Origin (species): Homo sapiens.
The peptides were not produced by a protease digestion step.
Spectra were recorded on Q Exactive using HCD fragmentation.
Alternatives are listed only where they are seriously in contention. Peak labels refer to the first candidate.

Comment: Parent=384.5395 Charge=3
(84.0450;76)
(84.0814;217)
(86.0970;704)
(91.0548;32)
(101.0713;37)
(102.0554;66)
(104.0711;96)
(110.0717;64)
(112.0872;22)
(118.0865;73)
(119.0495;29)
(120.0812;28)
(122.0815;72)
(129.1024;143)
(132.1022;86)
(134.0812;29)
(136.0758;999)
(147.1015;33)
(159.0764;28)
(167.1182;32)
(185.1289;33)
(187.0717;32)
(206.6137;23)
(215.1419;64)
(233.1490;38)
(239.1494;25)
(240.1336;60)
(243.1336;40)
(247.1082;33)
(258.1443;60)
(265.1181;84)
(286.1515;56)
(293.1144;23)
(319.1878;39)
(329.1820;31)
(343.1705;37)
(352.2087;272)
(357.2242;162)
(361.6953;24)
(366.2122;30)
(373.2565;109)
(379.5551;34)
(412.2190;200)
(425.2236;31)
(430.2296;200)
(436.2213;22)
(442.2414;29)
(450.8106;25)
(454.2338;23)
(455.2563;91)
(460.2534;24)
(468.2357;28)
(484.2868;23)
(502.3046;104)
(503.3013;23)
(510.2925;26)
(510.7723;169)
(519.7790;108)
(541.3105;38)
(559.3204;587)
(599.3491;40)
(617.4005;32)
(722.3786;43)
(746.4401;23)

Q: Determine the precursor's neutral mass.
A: From (m/z − 1.00728) × 3 we get 1150.597 Da.

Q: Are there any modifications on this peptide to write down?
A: No, none.

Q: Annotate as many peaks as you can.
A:
118.09 y1 +V
373.26 y3 +RV
502.30 y4 +E
559.32 y5 +G
722.38 y6 +Y
361.70 y6^2
412.22 y7^2 +T
258.14 b2 +KE
329.18 b3 +A
430.23 b4 +T
468.24 b8^2
484.29 y4-18
541.31 y5-18
240.13 b2-18
206.61 b4-18^2
159.08 int. GE-28
187.07 int. GE
247.11 int. TY-18
265.12 int. TY
286.15 int. ER
343.17 int. GER
442.24 int. GERV
84.05 immonium E-18
84.08 immonium K-17
102.06 immonium E
112.09 immonium R-17
136.08 immonium Y

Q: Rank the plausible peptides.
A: KEATYGERVV
Match confidence: very high, 99%
Could also be: n/a

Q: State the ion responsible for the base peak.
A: m/z 136.0758: immonium Y, the immonium ion of tyrosine.

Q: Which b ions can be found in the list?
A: b2, b3, b4 and b8.

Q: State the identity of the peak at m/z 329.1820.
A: Ion: b3. m/z: 329.1820. Corresponds to the first 3 residues (KEA), charge 1+.